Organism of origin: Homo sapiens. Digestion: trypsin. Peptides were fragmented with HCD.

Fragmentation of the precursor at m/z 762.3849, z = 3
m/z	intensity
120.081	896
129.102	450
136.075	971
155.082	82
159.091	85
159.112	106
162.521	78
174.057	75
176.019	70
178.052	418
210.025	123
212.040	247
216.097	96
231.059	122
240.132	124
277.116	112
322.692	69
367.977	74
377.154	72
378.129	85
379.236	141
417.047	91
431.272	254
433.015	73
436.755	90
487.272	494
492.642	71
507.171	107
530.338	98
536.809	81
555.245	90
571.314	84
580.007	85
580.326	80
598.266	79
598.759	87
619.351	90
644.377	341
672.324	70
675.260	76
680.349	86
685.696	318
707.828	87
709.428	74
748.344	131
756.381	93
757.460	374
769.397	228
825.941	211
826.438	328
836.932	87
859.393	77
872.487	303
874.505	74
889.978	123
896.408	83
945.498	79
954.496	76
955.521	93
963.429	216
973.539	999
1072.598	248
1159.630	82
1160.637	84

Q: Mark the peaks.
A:
imm(F) 120.081
y1-H2O 129.102
imm(Y) 136.075
int(TN) 216.097
b2 231.059
int(FE) 277.116
y5++ 322.692
b3 378.129
y6++ 379.236
y3 431.272
y7++ 436.755
y8++ 487.272
b4 507.171
y4 530.338
y9++ 536.809
b9-NH3++ 555.245
y10-H2O++ 571.314
y10++ 580.326
b10-H2O++ 598.266
b10-NH3++ 598.759
y5 644.377
y17+++ 685.696
b6 748.344
p-H2O+++ 756.381
y6 757.460
y13++ 769.397
y14++ 825.941
y14++ M+1 826.438
y7 872.487
y15++ 889.978
y16-H2O++ 945.498
y16++ 954.496
y8-H2O 955.521
b8 963.429
y8 973.539
y9 1072.598
y10 1159.630
y10 M+1 1160.637

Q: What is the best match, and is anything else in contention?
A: DDFEKLTNYSVTDLNVQRK (prob. 99%)